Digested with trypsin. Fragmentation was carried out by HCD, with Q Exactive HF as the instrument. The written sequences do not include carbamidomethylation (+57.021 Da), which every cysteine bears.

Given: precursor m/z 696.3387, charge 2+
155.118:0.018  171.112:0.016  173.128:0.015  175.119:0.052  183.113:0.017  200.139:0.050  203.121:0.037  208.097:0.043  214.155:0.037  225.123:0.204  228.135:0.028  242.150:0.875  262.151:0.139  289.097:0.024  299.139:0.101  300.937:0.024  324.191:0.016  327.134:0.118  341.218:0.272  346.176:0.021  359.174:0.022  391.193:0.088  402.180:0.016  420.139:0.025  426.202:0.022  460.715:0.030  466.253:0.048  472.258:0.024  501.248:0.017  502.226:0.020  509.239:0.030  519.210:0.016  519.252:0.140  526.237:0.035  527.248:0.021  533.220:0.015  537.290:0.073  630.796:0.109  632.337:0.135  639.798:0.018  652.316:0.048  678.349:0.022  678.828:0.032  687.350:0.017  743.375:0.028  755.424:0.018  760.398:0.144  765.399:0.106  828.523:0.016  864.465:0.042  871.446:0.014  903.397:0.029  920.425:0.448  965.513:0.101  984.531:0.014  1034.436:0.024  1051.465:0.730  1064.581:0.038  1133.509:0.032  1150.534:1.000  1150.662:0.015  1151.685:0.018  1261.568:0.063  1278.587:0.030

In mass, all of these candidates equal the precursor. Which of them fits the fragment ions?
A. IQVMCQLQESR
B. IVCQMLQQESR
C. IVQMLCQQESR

The answer is IQVMCQLQESR, option A. Ion matches (b and y): 16 for A, 8 for B and 12 for C.

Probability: 90%
Ions assigned: 175.12 y1; 200.14 int. QV-CO; 214.16 a2; 225.12 b2-NH3; 228.14 int. QV; 242.15 b2; 262.15 y2; 289.10 int. CQ; 324.19 b3-NH3; 341.22 b3; 359.17 int. QVM; 391.19 y3; 402.18 int. CQL; 420.14 int. MCQ; 460.72 y7^2+; 472.26 b4; 502.23 y4-NH3; 519.25 y4; 526.24 y8^2+; 533.22 int. MCQL; 630.80 y10-H2O^2+; 632.34 y5; 639.80 y10^2+; 743.38 y6-NH3; 760.40 y6; 903.40 y7-NH3; 920.43 y7; 1034.44 y8-NH3; 1051.47 y8; 1133.51 y9-NH3; 1150.53 y9; 1261.57 y10-NH3; 1278.59 y10
Apparently also in the isolation window: YYVTVIDAPGHR, charge 2, m/z 695.86; its peaks: 327.13 b2; 426.20 b3; 466.25 y4; 527.25 b4; 537.29 y5; 652.32 y6; 765.40 y7; 864.47 y8; 965.51 y9; 1064.58 y10